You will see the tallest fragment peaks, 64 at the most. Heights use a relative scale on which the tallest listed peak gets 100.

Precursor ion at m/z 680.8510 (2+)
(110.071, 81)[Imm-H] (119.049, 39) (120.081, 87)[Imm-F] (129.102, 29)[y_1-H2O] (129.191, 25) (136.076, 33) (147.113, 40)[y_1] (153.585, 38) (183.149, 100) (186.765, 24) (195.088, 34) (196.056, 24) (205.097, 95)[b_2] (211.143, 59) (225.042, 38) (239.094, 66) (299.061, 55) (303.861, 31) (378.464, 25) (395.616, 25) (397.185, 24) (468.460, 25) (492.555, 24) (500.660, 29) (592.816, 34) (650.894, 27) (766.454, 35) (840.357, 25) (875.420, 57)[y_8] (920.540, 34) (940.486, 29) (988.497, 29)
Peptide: FGAPLTFQTGGHK
Confidence: 0.90
PTMs: none; Formula: C63H93N17O17; Monoisotopic mass: 1359.6935 Da; Precursor mass error: -4.5 ppm; Intensity explained: 30%; Species: Nitrospira moscoviensis; Observed mass: 1359.687 Da; Order not shown by the fragments: F1-G2, A3-L5, T6-H12

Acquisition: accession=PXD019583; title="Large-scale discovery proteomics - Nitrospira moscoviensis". Species: Nitrospira moscoviensis. Sample details: run type: fraction series; strain: M-1; genome: NZ_CP011801.1; material: cells; medium: NOB mineral salts medium with nitrite; setting: membrane bioreactor, steady state; extract: soluble protein fraction, high pH reversed-phase fractionated; fraction: high pH fraction 6. Enzymatic digestion was performed using trypsin. The mass spectrometer used for acquisition was Q Exactive.